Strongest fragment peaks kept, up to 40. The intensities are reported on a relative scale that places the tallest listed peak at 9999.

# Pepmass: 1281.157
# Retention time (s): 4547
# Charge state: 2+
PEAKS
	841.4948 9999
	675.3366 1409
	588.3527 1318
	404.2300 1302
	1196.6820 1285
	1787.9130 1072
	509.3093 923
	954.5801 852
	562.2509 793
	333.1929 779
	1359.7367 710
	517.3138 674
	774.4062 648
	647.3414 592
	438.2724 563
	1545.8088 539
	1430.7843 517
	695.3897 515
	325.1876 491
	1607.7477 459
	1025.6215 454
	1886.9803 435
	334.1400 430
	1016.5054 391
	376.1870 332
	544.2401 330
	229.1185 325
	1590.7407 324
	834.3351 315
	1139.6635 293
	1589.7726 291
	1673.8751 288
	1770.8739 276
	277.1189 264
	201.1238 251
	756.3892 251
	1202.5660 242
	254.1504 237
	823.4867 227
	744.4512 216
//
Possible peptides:
  DLFEGLVNQDAYGNAIPGVAIAWK (0.99)
Formula: C118H177N29O35
Calculated mass: 2560.2962 Da
Intensity explained: 94%
Bonds covered: 18 of 23
Protein's organism: Photorhabdus laumondii
Observed mass: 2560.299 Da
Ions assigned: 201.1238 -> a2+, 229.1185 -> b2+, 254.1504 -> int(PGV), 277.1189 -> int(FE), 325.1876 -> int(PGVA), 333.1929 -> y2+, 334.1400 -> int(FEG), 376.1870 -> b3+, 404.2300 -> y3+, 438.2724 -> int(PGVAI), 509.3093 -> int(PGVAIA), 517.3138 -> y4+, 544.2401 -> b5-H2O+, 562.2509 -> b5+, 588.3527 -> y5+, 647.3414 -> a6+, 675.3366 -> b6+, 756.3892 -> b7-H2O+, 774.4062 -> b7+, 841.4948 -> y8+, 954.5801 -> y9+, 1016.5054 -> b9+, 1025.6215 -> y10+, 1139.6635 -> y11+, 1196.6820 -> y12+, 1202.5660 -> b11+, 1359.7367 -> y13+, 1430.7843 -> y14+, 1545.8088 -> y15+, 1607.7477 -> b15+, 1673.8751 -> y16+, 1770.8739 -> y17-NH3+, 1787.9130 -> y17+, 1886.9803 -> y18+

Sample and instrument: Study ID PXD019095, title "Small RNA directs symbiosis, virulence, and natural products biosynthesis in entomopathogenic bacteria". Taxonomy: Photorhabdus laumondii. Enzyme: trypsin. Source instrument: Q Exactive.